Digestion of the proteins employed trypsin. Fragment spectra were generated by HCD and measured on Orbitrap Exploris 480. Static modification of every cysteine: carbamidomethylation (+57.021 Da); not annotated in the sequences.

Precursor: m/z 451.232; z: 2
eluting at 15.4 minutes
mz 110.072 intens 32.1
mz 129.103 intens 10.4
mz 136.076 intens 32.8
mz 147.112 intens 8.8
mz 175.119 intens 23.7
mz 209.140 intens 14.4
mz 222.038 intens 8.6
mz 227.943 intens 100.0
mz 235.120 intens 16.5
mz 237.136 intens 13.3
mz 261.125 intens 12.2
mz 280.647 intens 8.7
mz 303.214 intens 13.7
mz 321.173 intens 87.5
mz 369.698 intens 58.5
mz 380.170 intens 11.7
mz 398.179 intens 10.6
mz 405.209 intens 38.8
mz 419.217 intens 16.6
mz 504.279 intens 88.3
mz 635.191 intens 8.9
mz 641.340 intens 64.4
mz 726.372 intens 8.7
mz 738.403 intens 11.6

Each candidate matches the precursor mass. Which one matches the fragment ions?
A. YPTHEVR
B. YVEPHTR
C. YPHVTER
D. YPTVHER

Candidate C, YPHVTER. Matched b and y ions by option: 6 for A, 3 for B, 9 for C and 6 for D.

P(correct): 0.99
Annotated peaks:
y1 175.119
y3 405.209
y4 504.279
y5 641.340
y5++ 321.173
y6 738.403
y6++ 369.698
b2 261.125
b3 398.179
b3-H2O 380.170
internal-HV-CO 209.140
internal-PH 235.120
internal-HV 237.136
imm(H) 110.072
imm(Y) 136.076